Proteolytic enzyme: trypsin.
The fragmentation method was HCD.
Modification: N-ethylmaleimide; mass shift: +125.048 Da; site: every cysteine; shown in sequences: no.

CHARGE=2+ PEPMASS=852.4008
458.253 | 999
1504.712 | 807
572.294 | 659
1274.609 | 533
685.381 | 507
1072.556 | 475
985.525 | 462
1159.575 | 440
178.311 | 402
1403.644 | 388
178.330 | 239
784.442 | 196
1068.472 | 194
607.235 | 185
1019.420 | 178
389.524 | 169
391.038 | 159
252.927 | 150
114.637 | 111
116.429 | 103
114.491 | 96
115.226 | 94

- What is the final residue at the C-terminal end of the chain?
  Residue: arginine (R).

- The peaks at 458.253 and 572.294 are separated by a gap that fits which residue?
  A gap of 114.041 fits asparagine (N), residue mass 114.043.

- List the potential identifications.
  {"AQTEDSSSNVINPWR": "very high, 99%"}

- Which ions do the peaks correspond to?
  {"y3": 458.253, "y4": 572.294, "y5": 685.381, "y6": 784.442, "y8": 985.525, "b10": 1019.420, "y9": 1072.556, "y10": 1159.575, "y11": 1274.609, "y12": 1403.644, "y13": 1504.712}